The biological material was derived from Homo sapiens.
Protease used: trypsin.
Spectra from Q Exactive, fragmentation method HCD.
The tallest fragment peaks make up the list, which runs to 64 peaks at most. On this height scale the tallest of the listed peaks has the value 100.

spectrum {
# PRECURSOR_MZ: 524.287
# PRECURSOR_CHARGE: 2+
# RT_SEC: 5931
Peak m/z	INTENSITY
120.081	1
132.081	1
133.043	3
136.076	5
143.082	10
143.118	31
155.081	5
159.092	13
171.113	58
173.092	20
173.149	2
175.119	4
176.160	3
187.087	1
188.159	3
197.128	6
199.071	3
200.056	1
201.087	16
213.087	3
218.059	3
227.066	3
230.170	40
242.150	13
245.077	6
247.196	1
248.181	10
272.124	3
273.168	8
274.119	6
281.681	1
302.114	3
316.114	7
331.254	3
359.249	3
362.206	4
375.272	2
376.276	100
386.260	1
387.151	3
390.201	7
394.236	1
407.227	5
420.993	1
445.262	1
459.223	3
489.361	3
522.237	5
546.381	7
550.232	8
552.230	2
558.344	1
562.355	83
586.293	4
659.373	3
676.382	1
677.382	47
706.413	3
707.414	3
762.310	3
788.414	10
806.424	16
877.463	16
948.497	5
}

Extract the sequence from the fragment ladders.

The neutral mass calculated from the precursor m/z 524.287 and charge 2+ is 1046.559 Da.

Beginning at water plus a proton (19.018), read the y ions from the C-terminus:
y1 376.276: +357.258 = K(+229.16)
y2 562.355: +186.079 = W
y3 677.382: +115.027 = D
y4 806.424: +129.042 = E
y5 877.463: +71.039 = A
y6 948.497: +71.034 = A
Last y -> MH+ (whole peptide): 99.07 = V

With a proton (1.007) as the starting point, the b ladder from the N-terminus reads:
b2 171.113: +170.106 = a gap that may be A + V, or G + L/I (this step gives no order)
b3 242.150: +71.037 = A

Spectrum assigned to VAAEDWK(tmt) (calc. 1046.560 Da).

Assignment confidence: 0.99
Interpreted peaks: 143.08 [internal AA], 143.12 [a2], 159.09 [immonium W], 171.11 [b2], 173.09 [internal AE-CO], 201.09 [internal AE], 227.07 [internal ED-H2O], 230.17 [cleaved tag], 242.15 [b3], 245.08 [internal ED], 272.12 [internal AAE], 274.12 [internal DW-CO], 302.11 [internal DW], 316.11 [internal AED], 359.25 [y1-NH3], 376.28 [y1], 387.15 [internal AAED], 562.36 [y2], 659.37 [y3-H2O], 677.38 [y3], 788.41 [y4-H2O], 806.42 [y4], 877.46 [y5], 948.50 [y6]